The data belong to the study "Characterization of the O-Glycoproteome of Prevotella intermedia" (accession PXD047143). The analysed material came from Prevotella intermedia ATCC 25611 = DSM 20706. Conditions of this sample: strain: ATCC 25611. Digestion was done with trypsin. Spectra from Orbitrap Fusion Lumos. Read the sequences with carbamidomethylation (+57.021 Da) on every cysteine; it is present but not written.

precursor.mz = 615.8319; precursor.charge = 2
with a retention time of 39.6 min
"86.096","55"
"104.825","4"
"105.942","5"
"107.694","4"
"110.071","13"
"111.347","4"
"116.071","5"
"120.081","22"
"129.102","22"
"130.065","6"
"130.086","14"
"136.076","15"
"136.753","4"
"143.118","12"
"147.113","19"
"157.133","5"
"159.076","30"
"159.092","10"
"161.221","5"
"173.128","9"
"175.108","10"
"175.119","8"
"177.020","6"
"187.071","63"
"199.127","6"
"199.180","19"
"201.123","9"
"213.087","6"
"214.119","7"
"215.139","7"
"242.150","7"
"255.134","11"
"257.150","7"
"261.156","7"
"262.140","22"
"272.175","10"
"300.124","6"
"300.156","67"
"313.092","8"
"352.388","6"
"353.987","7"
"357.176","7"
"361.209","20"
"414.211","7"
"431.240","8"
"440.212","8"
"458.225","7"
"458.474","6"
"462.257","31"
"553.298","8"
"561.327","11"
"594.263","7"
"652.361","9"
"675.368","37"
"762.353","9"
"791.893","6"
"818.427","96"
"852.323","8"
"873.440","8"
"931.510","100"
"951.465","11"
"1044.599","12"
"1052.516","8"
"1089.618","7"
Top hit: DALLE(me)NVTVDK, 0.90
Modified residues: methylation on E5
Molecular formula: C53H91N13O20
Bond coverage: 9 of 10
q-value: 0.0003
Taxon: Prevotella intermedia
Stretches of unproven order: D1-A2
Peak identities: y1 = 147.113 | y2 = 262.140 | y3 = 361.209 | y4 = 462.257 | y5 = 561.327 | y6 = 675.368 | y7 = 818.427 | y8 = 931.510 | y9 = 1044.599 | b2 = 187.071 | b3 = 300.156 | y1-H2O = 129.102 | y1-NH3 = 130.086 | a2 = 159.076 | int VT-CO = 173.128 | int VT = 201.123 | int NV = 214.119 | int LE(me) = 257.150 | int E(me)NV = 357.176 | int E(me)NVT = 458.225 | immonium L/I = 86.096